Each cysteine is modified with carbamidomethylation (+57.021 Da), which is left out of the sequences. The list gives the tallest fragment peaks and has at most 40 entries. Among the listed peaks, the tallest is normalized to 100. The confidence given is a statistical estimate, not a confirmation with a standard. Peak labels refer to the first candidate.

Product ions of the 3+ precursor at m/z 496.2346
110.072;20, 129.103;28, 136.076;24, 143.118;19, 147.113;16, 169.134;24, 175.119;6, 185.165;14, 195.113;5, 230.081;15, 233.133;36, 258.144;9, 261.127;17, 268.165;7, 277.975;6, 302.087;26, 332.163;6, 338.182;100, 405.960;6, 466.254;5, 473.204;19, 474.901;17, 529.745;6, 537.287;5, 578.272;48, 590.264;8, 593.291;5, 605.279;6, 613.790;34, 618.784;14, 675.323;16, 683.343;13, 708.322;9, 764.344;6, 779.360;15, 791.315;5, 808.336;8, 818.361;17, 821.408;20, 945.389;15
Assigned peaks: 175.119 = y_1 +R, 338.182 = y_2 +Y, 590.264 = y_4 +HD, 808.336 = y_5 +W(diox), 945.389 = y_6 +H, 473.204 = y_6^2, 529.745 = y_7^2 +L, 578.272 = y_8^2 +P, 613.790 = y_9^2 +A, 261.127 = b_2 +M(ox)L, 332.163 = b_3 +A, 791.315 = y_5-NH3, 605.279 = y_9-NH3^2, 268.165 = b_3-CH4SO, 233.133 = a_2, 474.901 = precursor-CH4SO^3, 818.361 = int PLHW(diox)HD, 110.072 = Imm-H, 136.076 = Imm-Y
Assignment: M(ox)LAPLHW(diox)HDYR
P(correct): 90%
Mods: oxidation on M1 and dioxidation on W7; Elemental formula: C67H95N19O18S; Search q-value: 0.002

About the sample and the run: The biological material was derived from Arabidopsis thaliana. Sample details: strain: Columbia-0; genotype: wild type. Proteins were cut into peptides with trypsin. Fragment spectra were generated by HCD and measured on Q Exactive HF.